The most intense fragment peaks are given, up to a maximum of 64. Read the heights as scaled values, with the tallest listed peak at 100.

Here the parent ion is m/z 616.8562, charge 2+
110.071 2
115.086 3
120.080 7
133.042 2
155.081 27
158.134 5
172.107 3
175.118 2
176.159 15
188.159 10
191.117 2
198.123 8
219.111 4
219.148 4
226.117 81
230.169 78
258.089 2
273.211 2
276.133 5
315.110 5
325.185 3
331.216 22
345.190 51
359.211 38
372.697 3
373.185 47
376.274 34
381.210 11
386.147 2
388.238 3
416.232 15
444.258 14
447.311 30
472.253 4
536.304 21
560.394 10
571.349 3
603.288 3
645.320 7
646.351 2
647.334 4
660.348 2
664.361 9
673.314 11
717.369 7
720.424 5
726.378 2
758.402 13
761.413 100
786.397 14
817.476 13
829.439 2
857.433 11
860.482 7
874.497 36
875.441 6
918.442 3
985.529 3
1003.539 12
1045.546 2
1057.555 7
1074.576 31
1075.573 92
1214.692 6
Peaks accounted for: 133.042 imm. C(cam) | 230.169 whole tag | 315.110 int GPC[Carbamidomethyl] | 331.216 a1 | 359.211 b1 | 376.274 y1 | 388.238 a2 | 416.232 b2 | 447.311 y2 | 560.394 y3 | 645.320 a4 | 673.314 b4 | 720.424 y4 | 758.402 a5 | 786.397 b5 | 817.476 y5 | 829.439 a6 | 857.433 b6 | 874.497 y6
Interpretation: [TMT6plex]-EGPC[Carbamidomethyl]IAK[TMT6plex] [firm]
Modified residues: a TMT 6/10/11-plex tag on the N-terminus, carbamidomethylation on C4 and a TMT 6/10/11-plex tag on K7; Molecular formula: C48[13C]8H95N11[15N]2O15S; Mass error: -1.8 ppm; Cleavages seen: 6 of 6; Organism: Nematostella vectensis; Neutral mass: 1231.698 Da; Residues the ladder does not order: none

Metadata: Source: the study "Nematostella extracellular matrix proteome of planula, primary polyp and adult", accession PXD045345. The sample material stems from Nematostella vectensis. Proteolytic enzyme: trypsin. Recorded on Q Exactive.